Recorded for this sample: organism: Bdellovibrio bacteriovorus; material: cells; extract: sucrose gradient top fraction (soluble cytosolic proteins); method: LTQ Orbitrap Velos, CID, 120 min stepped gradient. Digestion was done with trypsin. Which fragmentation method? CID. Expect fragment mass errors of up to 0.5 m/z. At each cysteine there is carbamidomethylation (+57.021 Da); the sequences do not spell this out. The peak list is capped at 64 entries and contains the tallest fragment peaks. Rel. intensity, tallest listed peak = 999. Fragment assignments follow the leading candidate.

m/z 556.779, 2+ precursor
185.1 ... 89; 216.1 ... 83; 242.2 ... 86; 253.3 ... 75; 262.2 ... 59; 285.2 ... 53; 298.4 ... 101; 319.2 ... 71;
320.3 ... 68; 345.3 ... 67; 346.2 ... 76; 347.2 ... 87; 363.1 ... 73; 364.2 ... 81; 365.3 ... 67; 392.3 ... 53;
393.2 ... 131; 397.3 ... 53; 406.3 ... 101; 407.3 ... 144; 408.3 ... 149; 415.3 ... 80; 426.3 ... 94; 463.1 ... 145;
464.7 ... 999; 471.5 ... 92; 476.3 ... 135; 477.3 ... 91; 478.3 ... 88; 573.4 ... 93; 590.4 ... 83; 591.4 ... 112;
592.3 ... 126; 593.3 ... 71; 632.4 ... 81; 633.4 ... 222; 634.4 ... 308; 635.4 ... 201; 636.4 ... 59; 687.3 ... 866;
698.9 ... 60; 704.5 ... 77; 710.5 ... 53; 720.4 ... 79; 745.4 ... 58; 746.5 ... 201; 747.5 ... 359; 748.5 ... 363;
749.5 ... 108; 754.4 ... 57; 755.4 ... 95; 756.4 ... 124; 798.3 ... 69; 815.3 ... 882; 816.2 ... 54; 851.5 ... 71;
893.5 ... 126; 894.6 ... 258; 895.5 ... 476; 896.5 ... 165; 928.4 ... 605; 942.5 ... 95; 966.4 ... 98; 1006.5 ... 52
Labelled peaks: y7++ (464.7) | y6 (815.3) | y5 (687.3) | y7 (928.4) | b4-H2O or y6++ (408.3) | y3 (393.2) | b3 (298.4) | b8 (966.4) | b4 (426.3) | b5 (573.4) | b2 (185.1) | b6 (720.4) | b7 (851.5) | y6-NH3 (798.3) | y2 (262.2) | y6 isotope (816.2)
Candidate sequences:
* ALIQFM[Oxidation]MDK (0.95)
* ALIQFMM[Oxidation]DK (0.05)
PTMs: oxidation on M6
Formula: C49H81N11O14S2
Monoisotopic mass: 1111.5406 Da
Share of listed intensity explained: 43%
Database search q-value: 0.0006
Organism: Bdellovibrio bacteriovorus